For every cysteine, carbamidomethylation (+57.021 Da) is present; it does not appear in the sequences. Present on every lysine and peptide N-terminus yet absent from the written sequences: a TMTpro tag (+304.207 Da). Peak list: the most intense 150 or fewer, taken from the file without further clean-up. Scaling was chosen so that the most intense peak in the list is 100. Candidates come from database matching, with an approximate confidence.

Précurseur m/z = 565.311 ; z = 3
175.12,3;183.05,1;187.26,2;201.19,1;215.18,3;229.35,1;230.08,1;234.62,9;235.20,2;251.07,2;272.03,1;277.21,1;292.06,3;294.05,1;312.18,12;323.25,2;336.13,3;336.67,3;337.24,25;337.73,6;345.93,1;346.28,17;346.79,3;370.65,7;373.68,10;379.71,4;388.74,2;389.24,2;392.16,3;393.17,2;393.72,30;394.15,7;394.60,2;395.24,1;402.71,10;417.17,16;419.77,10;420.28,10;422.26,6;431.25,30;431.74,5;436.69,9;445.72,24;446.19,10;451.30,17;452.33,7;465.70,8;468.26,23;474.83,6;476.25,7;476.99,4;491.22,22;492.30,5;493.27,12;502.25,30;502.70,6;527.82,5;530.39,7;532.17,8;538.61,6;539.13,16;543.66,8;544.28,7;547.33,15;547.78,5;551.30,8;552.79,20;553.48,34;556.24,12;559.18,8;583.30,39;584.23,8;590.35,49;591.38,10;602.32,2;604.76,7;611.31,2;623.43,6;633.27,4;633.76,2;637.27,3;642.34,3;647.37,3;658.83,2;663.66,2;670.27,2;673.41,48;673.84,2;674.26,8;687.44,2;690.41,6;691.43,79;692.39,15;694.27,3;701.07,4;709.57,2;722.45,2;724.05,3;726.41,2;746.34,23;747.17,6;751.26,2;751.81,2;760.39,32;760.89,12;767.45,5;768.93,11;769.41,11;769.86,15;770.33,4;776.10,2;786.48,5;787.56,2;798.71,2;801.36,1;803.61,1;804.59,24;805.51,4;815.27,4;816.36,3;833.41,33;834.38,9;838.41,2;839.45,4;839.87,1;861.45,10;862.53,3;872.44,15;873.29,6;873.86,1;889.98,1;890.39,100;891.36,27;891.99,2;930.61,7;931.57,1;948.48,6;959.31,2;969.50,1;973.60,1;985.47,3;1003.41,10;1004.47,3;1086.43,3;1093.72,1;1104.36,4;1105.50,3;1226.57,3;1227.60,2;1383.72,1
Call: SVVTIGSYDGVHR (confidence 0.99)
Molecular formula: C68[13C]7H121N19[15N]2O23
Matched intensity: 65%
Bond coverage: 12 of 12
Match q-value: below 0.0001
Precursor neutral mass: 1692.911 Da
Stretches of unproven order: none
Ion assignments: 890.39 = y8+; 691.43 = b4+; 590.35 = b3+; 673.41 = b4-H2O+; 583.30 = y5+; 833.41 = y7+; 760.39 = b12++; 502.25 = y9++; 431.25 = b6++; 891.36 = y8+ isotope; 445.72 = y8++; 804.59 = b5+; 468.26 = y4+; 746.34 = y6+; 491.22 = b2+; 552.79 = y10++; 346.28 = b4++; 451.30 = y4-NH3+; 417.17 = y7++; 872.44 = y8-H2O+; 692.39 = b4+ isotope; 547.33 = b8-H2O++; 312.18 = y2+; 556.24 = b8++; 493.27 = y9-H2O++; 402.71 = b5++; 1003.41 = y9+; 373.68 = y6++; 591.38 = b3+ isotope; 861.45 = b6+; 834.38 = y7+ isotope; 436.69 = y8-H2O++; 234.62 = y4++; 584.23 = y5+ isotope; 452.33 = y4-NH3+ isotope; 873.29 = y8-H2O+ isotope; 747.17 = y6+ isotope; 474.83 = b7++; 948.48 = b7+; 492.30 = b2+ isotope; 786.48 = b5-H2O+; 805.51 = b5+ isotope; 392.16 = b1+; 1226.57 = b9+; 862.53 = b6+ isotope; 175.12 = y1+; 1004.47 = y9+ isotope; 642.34 = b10++; 602.32 = y11++; 787.56 = b5-H2O+ isotope; 1227.60 = b9+ isotope

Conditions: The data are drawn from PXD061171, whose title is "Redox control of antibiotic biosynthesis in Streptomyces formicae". The sample was prepared from Streptomyces formicae. Proteolysis was carried out with trypsin. The instrument in this experiment was Orbitrap Eclipse; ions were fragmented by CID. Fragments were measured at unit resolution, so match them within 0.5 m/z.